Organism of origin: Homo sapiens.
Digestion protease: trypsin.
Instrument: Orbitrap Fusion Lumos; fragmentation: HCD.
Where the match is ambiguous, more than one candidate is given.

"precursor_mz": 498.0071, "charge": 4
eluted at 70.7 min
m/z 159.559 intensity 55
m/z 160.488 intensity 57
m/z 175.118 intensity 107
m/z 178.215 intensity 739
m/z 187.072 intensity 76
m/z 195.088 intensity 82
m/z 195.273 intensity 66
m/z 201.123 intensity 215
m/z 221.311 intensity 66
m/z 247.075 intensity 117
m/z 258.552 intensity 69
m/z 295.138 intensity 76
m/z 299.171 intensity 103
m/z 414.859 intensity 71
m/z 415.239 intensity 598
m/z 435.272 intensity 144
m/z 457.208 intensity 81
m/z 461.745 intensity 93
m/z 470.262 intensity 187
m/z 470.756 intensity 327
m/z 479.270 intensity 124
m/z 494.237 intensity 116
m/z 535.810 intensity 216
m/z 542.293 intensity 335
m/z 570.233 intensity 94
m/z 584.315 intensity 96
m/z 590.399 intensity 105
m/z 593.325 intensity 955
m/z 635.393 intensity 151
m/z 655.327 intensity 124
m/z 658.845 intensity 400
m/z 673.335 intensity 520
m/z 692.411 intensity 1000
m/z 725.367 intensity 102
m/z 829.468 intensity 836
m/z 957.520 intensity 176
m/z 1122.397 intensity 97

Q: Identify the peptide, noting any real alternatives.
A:
1) LK[GG]GEMMDLQHGSLFLR: 99%

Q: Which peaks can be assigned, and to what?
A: 175.118 (y1), 187.072 (internal-GE), 195.088 (internal-HG), 201.123 (internal-SL), 247.075 (internal-MD), 415.239 (y7^2), 435.272 (y3), 470.262 (y8-H2O^2), 470.756 (y8-NH3^2), 479.270 (y8^2), 494.237 (internal-DLQH), 535.810 (y9^2), 542.293 (b4), 584.315 (y10-H2O^2), 593.325 (y10^2), 635.393 (y5), 655.327 (b5-H2O), 658.845 (y11^2), 673.335 (b5), 692.411 (y6), 829.468 (y7), 957.520 (y8)

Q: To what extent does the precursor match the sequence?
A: From the calculated m/z, 498.0066, an error of +1.1 ppm follows.

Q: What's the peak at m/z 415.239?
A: mz=415.239; ion=y7^2; description=the last 7 residues (HGSLFLR), charge 2+

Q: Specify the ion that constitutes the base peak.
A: The identity of the m/z 692.411 peak is y6: the last 6 residues (GSLFLR), charge 1+.

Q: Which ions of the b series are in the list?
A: b4 and b5.